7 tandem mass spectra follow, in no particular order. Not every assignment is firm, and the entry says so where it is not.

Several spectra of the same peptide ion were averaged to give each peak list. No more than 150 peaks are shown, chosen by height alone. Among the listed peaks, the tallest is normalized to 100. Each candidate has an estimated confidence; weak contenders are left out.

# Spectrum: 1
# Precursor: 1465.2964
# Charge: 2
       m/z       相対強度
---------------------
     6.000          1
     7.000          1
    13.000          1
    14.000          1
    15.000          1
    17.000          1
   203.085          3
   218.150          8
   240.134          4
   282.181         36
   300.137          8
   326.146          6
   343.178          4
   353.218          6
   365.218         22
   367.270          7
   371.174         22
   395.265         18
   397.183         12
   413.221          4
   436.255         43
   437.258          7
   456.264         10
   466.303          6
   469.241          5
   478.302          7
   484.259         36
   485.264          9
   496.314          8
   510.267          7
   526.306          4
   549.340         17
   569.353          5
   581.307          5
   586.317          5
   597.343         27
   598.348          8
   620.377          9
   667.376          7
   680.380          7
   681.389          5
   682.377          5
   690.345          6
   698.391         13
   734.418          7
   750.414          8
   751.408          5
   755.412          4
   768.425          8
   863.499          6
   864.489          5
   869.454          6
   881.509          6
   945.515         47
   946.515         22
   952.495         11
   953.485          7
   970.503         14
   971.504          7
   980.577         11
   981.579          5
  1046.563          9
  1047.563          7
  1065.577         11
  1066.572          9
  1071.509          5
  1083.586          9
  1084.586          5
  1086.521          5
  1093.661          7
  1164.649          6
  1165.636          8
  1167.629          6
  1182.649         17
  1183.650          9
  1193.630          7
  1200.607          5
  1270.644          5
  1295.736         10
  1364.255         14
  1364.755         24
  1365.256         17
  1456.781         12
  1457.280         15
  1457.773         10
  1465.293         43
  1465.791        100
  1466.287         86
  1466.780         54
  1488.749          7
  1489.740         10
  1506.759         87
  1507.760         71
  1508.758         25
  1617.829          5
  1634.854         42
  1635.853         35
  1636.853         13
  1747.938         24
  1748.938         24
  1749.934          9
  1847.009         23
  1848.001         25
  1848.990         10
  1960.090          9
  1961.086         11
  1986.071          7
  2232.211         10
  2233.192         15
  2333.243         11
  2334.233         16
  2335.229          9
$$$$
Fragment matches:
203.085 → b2
218.150 → y2
240.134 → internal APA
282.181 → internal PAL
300.137 → b3
326.146 → internal PNN
343.178 → a4
353.218 → internal APAL
365.218 → y3
371.174 → b4
395.265 → internal PALL
397.183 → internal PNNA
413.221 → internal NNAI
436.255 → y4
437.258 → y4 isotope
456.264 → a5
484.259 → b5
485.264 → b5 isotope
496.314 → internal PALLT
510.267 → internal PNNAI
549.340 → y5
569.353 → a6
581.307 → internal PNNAIA
597.343 → b6
598.348 → b6 isotope
620.377 → y6
680.380 → b7-H2O
681.389 → b7-H2O isotope
698.391 → b7
734.418 → y7
755.412 → b8
869.454 → b9
945.515 → y9
946.515 → y9 isotope
952.495 → b10-H2O
953.485 → b10-H2O isotope
970.503 → b10
971.504 → b10 isotope
1046.563 → y10
1047.563 → y10 isotope
1065.577 → b11-H2O
1066.572 → b11-H2O isotope
1083.586 → b11
1084.586 → b11 isotope
1164.649 → b12-H2O
1165.636 → b12-NH3
1182.649 → b12
1183.650 → b12 isotope
1193.630 → y11
1295.736 → b13
1364.255 → y26++
1364.755 → y26++ isotope
1365.256 → y26++ 2nd isotope
1456.781 → parent-NH3++
1457.280 → parent-NH3++ isotope
1457.773 → parent-NH3++ 2nd isotope
1465.293 → parent++
1465.791 → parent++ isotope
1466.287 → parent++ 2nd isotope
1466.780 → parent++ 3rd isotope
1488.749 → y14-H2O
1489.740 → y14-NH3
1506.759 → y14
1507.760 → y14 isotope
1508.758 → y14 2nd isotope
1617.829 → y15-NH3
1634.854 → y15
1635.853 → y15 isotope
1636.853 → y15 2nd isotope
1747.938 → y16
1748.938 → y16 isotope
1749.934 → y16 2nd isotope
1847.009 → y17
1848.001 → y17 isotope
1848.990 → y17 2nd isotope
1960.090 → y18
1961.086 → y18 isotope
2232.211 → y21
2233.192 → y21 isotope
2333.243 → y22
2334.233 → y22 isotope
2335.229 → y22 2nd isotope
Candidate: MAPALLTGNTIVIKPSEFTPNNAIAFAK, probability 99%
Bonds covered: 22 of 27 | Order not fixed by the main ion series: M1-A2, P15-E17, P20-N21, A27-K28

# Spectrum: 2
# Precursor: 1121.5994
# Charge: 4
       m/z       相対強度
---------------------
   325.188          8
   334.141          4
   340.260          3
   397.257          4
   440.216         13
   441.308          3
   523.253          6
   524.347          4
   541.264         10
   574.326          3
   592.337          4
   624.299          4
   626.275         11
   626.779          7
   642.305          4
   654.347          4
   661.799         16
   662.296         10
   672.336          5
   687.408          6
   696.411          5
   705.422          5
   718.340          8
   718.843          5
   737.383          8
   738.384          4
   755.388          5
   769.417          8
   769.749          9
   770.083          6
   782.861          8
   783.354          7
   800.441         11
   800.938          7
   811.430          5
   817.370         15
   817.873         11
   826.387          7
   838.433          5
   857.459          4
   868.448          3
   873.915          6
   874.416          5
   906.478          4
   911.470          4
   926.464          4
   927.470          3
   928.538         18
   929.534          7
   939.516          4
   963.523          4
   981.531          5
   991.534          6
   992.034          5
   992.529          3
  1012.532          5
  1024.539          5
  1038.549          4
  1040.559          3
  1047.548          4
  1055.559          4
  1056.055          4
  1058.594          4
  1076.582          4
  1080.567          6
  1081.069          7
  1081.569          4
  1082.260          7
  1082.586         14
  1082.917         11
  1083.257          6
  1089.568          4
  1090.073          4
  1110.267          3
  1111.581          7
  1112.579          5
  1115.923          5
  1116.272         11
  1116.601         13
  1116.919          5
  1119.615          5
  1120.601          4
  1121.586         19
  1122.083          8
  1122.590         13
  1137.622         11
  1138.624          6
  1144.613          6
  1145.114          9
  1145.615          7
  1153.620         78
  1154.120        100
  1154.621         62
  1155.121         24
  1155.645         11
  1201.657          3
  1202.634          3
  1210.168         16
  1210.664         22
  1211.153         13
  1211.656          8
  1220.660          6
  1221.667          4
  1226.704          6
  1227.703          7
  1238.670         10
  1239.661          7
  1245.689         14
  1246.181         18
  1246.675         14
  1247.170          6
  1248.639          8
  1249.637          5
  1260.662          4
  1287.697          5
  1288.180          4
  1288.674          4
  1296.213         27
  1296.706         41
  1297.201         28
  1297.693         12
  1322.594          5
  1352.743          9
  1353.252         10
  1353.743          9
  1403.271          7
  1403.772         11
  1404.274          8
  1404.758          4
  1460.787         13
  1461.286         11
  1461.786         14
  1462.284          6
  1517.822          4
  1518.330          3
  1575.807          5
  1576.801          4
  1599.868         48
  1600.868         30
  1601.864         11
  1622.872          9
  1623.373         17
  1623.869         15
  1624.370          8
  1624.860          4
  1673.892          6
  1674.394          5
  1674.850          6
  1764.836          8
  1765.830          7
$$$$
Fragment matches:
325.188 → internal PVQ
334.141 → internal FEG
340.260 → b3
397.257 → y3
441.308 → b4
524.347 → b5-H2O
687.408 → b6-H2O
696.411 → y6
705.422 → b6
769.417 → y21+++
769.749 → y21+++ isotope
770.083 → y21+++ 2nd isotope
811.430 → y7
906.478 → y16++
926.464 → y8
927.470 → y8 isotope
963.523 → b8-H2O
981.531 → b8
991.534 → y18++
992.034 → y18++ isotope
992.529 → y18++ 2nd isotope
1038.549 → b9
1055.559 → y19++
1056.055 → y19++ isotope
1111.581 → y10
1112.579 → y10 isotope
1116.272 → y31+++
1116.601 → y31+++ isotope
1116.919 → y31+++ 2nd isotope
1119.615 → b10-H2O
1120.601 → b10-H2O isotope
1137.622 → b10
1138.624 → b10 isotope
1144.613 → y21-H2O++
1145.114 → y21-H2O++ isotope
1145.615 → y21-H2O++ 2nd isotope
1153.620 → y21++
1154.120 → y21++ isotope
1154.621 → y21++ 2nd isotope
1155.121 → y21++ 3rd isotope
1201.657 → y22-NH3++
1210.168 → y22++
1210.664 → a11
1211.656 → a11 isotope
1220.660 → b11-H2O
1221.667 → b11-H2O isotope
1238.670 → b11
1239.661 → b11 isotope
1245.689 → y23++
1246.181 → y23++ isotope
1246.675 → y23++ 2nd isotope
1247.170 → y23++ 3rd isotope
1248.639 → y11
1249.637 → y11 isotope
1287.697 → y24-NH3++
1288.180 → y24-NH3++ isotope
1288.674 → y24-NH3++ 2nd isotope
1296.213 → y24++
1296.706 → y24++ isotope
1297.201 → y24++ 2nd isotope
1297.693 → y24++ 3rd isotope
1352.743 → y25++
1353.252 → y25++ isotope
1353.743 → y25++ 2nd isotope
1403.271 → y26++
1403.772 → y26++ isotope
1404.274 → y26++ 2nd isotope
1404.758 → y26++ 3rd isotope
1460.787 → y13
1461.786 → y13 isotope
1575.807 → y14
1576.801 → y14 isotope
1673.892 → y31++
1674.394 → y31++ isotope
Candidate: LLLTTYFEGVTPN[Deamidated]LDTITALPVQGLHVDLVHGKDDVAELHK, probability 99%
Bonds covered: 24 of 40 | Order not fixed by the main ion series: T5-Y6, F7-E8, P12-D15, P21-V22, G24-L25, H26-V27, L29-V30, G32-K33, V36-E38, L39-K41

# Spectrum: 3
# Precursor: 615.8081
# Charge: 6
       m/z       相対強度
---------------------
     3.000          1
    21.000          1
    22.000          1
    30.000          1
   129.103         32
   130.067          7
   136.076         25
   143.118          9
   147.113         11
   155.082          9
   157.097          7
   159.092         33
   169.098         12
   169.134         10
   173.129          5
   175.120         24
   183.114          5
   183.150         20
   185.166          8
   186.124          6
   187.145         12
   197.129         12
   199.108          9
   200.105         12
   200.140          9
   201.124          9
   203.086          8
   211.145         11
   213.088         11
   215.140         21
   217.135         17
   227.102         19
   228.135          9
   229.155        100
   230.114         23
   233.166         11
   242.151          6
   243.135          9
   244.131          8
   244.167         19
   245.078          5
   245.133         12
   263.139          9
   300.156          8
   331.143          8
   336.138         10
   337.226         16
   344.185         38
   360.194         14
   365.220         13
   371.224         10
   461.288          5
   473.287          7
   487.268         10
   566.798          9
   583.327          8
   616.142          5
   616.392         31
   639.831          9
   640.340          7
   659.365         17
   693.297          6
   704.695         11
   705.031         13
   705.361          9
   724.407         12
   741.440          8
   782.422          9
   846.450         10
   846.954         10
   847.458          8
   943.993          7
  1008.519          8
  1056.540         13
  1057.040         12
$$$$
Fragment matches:
175.120 → y1
336.138 → b3
371.224 → y6++
487.268 → y8++
639.831 → y11++
640.340 → y11++ isotope
693.297 → b6
704.695 → y19+++
705.031 → y19+++ isotope
705.361 → y19+++ 2nd isotope
724.407 → y6-NH3
741.440 → y6
782.422 → y14++
846.450 → y15++
846.954 → y15++ isotope
847.458 → y15++ 2nd isotope
1056.540 → y19++
1057.040 → y19++ isotope
Candidate: MGFIEDVETIMAQIPEGHQTALFSATMPEAIRR, probability 90%
Bonds covered: 9 of 32 | Order not fixed by the main ion series: M1-F3, I4-D6, V7-I14, P15-H18, T20-L22, F23-A25, T26-M27, P28-R32

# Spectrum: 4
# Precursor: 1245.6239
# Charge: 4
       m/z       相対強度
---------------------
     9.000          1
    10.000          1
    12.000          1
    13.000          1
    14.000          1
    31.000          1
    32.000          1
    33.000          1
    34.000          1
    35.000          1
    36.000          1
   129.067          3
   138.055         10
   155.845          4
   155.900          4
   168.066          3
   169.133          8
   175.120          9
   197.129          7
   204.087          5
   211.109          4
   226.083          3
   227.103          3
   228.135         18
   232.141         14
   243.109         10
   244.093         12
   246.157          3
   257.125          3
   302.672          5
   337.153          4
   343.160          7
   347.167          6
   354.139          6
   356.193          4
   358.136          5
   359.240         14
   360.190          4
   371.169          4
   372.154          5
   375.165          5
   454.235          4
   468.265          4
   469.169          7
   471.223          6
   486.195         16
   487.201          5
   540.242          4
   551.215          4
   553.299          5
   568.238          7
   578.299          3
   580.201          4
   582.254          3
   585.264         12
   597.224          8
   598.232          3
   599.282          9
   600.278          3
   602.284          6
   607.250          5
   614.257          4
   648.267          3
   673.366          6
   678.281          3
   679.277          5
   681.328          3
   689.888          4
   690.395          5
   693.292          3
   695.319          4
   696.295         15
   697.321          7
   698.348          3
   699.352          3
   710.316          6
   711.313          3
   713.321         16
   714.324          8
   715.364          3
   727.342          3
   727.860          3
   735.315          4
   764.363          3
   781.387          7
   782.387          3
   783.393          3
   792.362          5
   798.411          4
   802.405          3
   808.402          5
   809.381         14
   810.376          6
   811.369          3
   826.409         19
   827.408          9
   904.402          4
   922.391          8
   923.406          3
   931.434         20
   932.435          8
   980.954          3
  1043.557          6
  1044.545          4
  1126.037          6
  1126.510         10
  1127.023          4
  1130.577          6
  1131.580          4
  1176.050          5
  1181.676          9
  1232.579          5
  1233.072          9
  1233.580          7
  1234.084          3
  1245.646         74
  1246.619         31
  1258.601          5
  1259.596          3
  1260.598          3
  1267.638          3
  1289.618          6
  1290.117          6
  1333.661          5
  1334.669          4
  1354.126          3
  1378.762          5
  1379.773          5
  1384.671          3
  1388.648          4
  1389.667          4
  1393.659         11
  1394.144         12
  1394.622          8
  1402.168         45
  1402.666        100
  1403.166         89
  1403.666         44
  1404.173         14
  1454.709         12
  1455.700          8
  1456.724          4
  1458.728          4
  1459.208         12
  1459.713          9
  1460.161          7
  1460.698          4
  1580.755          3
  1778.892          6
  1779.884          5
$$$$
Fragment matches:
175.120 → y1
232.141 → y2
343.160 → b4-CH4SO
347.167 → y3
585.264 → y10-H2O++
602.284 → b7-CH4SO
607.250 → y5
648.267 → b7-H2O
727.860 → y13++
735.315 → y6
904.402 → b9-H2O
922.391 → b9
923.406 → b9 isotope
931.434 → y8
932.435 → y8 isotope
1258.601 → y11
1259.596 → y11 isotope
1260.598 → b12
1388.648 → b13
1389.667 → b13 isotope
1454.709 → y13
1455.700 → y13 isotope
1456.724 → y13 2nd isotope
1778.892 → y16
1779.884 → y16 isotope
Candidate: M[Oxidation]GTTSTAQQPQIQPVQQPQIQATQQPQIQPVQPVAQQPVQMEN[Deamidated]GR, probability 90%
Bonds covered: 12 of 44 | Order not fixed by the main ion series: M1-Q9, P10-I12, P14-Q29, P30-Q32, P33-V34, A35-Q37, P38-V39, M41-E42

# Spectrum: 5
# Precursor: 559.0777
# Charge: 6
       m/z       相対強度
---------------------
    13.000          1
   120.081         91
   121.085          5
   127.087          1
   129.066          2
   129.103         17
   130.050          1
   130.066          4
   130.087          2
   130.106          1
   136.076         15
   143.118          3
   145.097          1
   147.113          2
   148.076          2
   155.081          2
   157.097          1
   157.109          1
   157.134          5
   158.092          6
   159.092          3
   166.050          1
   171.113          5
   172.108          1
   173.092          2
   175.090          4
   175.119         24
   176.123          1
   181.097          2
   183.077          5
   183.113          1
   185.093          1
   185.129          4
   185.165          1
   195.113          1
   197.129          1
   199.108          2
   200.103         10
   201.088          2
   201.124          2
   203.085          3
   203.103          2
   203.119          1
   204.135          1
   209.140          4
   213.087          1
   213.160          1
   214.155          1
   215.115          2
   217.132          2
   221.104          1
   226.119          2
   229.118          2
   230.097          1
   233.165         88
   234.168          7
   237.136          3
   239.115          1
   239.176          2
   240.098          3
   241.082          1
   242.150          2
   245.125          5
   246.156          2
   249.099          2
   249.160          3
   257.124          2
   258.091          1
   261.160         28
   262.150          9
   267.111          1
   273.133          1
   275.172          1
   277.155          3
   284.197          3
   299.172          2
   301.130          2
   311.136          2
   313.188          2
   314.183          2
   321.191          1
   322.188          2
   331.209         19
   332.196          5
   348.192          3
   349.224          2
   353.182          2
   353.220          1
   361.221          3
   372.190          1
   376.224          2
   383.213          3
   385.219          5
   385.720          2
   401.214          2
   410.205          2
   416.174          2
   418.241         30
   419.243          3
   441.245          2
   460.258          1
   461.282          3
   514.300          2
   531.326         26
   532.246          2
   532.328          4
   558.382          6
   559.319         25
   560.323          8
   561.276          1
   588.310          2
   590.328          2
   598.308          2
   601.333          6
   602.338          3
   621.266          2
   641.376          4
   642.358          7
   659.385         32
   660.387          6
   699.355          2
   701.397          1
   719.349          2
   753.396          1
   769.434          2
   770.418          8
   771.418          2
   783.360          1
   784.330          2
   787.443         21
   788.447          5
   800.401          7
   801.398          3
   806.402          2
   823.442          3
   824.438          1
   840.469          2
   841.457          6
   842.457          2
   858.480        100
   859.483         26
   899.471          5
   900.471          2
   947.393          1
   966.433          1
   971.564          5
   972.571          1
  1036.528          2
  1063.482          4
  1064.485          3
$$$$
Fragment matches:
136.076 → imm. Y
157.109 → y1-H2O
158.092 → y1-NH3
159.092 → imm. W
175.090 → a2
175.119 → y1
176.123 → y1 isotope
203.085 → b2
246.156 → y2
383.213 → y3
598.308 → y5
699.355 → y6
800.401 → y7
801.398 → y7 isotope
899.471 → y8
900.471 → y8 isotope
1036.528 → y9
Candidate: MAEENKWTDNAEPTEDSSDYHVTTSQHAR, probability 90%
Bonds covered: 9 of 28 | Order not fixed by the main ion series: M1-A2, E3-Y20, S25-Q26

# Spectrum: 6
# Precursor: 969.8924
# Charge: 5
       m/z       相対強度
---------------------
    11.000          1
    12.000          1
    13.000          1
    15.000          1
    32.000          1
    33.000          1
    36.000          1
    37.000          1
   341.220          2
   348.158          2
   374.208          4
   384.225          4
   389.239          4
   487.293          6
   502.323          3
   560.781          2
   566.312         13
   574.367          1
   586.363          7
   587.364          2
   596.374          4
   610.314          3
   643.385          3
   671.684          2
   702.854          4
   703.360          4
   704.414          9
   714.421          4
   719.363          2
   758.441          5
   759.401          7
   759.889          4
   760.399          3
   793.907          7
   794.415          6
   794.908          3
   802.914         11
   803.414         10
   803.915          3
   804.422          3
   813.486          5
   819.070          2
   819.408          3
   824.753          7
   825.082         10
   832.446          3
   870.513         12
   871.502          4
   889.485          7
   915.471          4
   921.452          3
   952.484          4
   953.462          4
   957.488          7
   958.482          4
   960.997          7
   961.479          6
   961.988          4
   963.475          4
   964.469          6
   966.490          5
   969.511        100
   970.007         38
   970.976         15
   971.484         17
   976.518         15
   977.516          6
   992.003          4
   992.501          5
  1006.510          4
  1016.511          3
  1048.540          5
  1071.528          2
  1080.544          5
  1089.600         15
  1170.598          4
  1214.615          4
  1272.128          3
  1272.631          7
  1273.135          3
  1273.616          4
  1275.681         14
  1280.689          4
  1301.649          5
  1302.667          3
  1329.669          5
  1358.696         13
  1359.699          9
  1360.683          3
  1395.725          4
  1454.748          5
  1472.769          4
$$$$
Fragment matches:
341.220 → internal GLLG
348.158 → internal FAE
389.239 → y3
502.323 → y4
560.781 → b9++
610.314 → b10++
702.854 → b12++
703.360 → b12++ isotope
758.441 → y7
759.401 → b13++
793.907 → b14-H2O++
794.415 → b14-H2O++ isotope
794.908 → b14-H2O++ 2nd isotope
802.914 → b14++
803.414 → b14++ isotope
803.915 → b14++ 2nd isotope
804.422 → b14++ 3rd isotope
915.471 → b16++
957.488 → b17-NH3++
966.490 → parent-NH3^5
992.501 → b8
1006.510 → b18-H2O++
1071.528 → b19-NH3++
1272.631 → b23++
1273.135 → b23++ isotope
1273.616 → b11-NH3
1358.696 → y13
1359.699 → y13 isotope
1360.683 → y13 2nd isotope
1454.748 → y14-NH3
Candidate: LQEHFTVHQVANLSPQTVEQN[Deamidated]AAIFAEAEGLLGSNENVNAALLEK, probability 70%; else LQEHFTVHQVAN[Deamidated]LSPQTVEQNAAIFAEAEGLLGSNENVNAALLEK, probability 15%

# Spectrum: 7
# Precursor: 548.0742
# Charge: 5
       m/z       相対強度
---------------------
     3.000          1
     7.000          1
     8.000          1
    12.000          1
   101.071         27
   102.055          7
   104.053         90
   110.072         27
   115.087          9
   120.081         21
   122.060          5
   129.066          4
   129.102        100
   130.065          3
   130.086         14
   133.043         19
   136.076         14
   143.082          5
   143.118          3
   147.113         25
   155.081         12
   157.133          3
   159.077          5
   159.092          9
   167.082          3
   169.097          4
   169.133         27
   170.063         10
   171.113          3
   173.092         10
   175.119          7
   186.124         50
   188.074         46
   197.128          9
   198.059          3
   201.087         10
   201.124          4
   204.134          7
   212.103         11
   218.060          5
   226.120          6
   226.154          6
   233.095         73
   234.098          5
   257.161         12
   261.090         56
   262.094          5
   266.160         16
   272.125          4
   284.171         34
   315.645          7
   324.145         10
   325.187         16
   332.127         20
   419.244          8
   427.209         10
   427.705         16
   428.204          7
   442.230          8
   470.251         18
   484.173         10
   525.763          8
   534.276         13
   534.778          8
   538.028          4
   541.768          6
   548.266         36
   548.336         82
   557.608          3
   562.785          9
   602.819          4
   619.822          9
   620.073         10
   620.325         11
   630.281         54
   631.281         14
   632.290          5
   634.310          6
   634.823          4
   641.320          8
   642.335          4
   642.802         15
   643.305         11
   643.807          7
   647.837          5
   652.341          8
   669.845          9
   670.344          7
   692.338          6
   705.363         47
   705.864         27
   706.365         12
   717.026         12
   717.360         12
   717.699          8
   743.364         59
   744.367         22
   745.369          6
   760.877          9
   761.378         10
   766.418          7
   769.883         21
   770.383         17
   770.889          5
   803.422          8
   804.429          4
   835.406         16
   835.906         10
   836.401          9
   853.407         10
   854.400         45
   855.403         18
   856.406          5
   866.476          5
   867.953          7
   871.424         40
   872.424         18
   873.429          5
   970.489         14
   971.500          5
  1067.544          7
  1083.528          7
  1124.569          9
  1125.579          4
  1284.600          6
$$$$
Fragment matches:
101.071 → imm. Q
102.055 → imm. E
104.053 → imm. M
110.072 → imm. H
115.087 → internal AA-CO
129.066 → internal AG
129.102 → y1-H2O
130.086 → y1-NH3
133.043 → imm. C(cam)
143.082 → internal AA
147.113 → y1
155.081 → internal GP
159.092 → imm. W
169.133 → internal PV-CO
173.092 → internal EA-CO
186.124 → internal GK
197.128 → internal PV
201.087 → internal EA
212.103 → internal PN
218.060 → internal C[Carbamidomethyl]G
226.154 → internal KP
233.095 → a2
234.098 → a2 isotope
257.161 → internal AGK
261.090 → b2
262.094 → b2 isotope
266.160 → y2-H2O
272.125 → internal EAA
284.171 → y2
315.645 → y4++
324.145 → internal WH
325.187 → internal PNL
332.127 → b3
427.705 → y6-NH3++
428.204 → y6-NH3++ isotope
442.230 → internal KPTN[Deamidated]
470.251 → y3
484.173 → internal C[Carbamidomethyl]WH
525.763 → y8-NH3++
534.276 → y8++
534.778 → y8++ isotope
562.785 → y9++
630.281 → y4
631.281 → y4 isotope
632.290 → y4 2nd isotope
642.802 → y10++
643.305 → y10++ isotope
643.807 → y10++ 2nd isotope
692.338 → y11++
717.026 → y18+++
717.360 → y18+++ isotope
717.699 → y18+++ 2nd isotope
743.364 → y5
744.367 → y5 isotope
745.369 → y5 2nd isotope
835.406 → b16++
835.906 → b16++ isotope
836.401 → b16++ 2nd isotope
871.424 → y6
872.424 → y6 isotope
873.429 → y6 2nd isotope
970.489 → y7
971.500 → y7 isotope
1067.544 → y8
1124.569 → y9
1125.579 → y9 isotope
1284.600 → y10
Candidate: MEAAGKPTN[Deamidated]KPNLVC[Carbamidomethyl]GPVQIC[Carbamidomethyl]WHK, probability 60%; else MEAAGKPTNKPN[Deamidated]LVC[Carbamidomethyl]GPVQIC[Carbamidomethyl]WHK, probability 40%

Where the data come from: The sample was taken from Escherichia coli. Note that fragmentation was by HCD.